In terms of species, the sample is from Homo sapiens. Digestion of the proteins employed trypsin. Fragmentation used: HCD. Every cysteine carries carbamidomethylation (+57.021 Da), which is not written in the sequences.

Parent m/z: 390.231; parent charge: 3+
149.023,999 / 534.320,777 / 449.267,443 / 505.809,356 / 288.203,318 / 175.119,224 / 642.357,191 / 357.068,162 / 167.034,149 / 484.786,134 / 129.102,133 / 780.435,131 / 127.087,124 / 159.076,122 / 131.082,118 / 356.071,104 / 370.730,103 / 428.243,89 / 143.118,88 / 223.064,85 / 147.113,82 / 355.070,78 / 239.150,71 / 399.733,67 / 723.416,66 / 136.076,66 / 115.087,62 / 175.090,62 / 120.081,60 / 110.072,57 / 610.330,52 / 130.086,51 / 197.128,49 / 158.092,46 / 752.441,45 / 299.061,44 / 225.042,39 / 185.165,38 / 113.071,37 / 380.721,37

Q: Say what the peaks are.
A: y9^2 at 534.320; y7^2 at 449.267; y8^2 at 505.809; y2 at 288.203; y1 at 175.119; y5 at 642.357; b2 at 159.076; a2 at 131.082; y6^2 at 399.733; y1-NH3 at 158.092; b7 at 752.441

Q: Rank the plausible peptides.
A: TGLVRPQELR
Confidence in the match: high
Could also be: none found

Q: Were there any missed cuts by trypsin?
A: Count: 0.

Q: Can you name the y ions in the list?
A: y1, y2, y5, y6, y7, y8 and y9.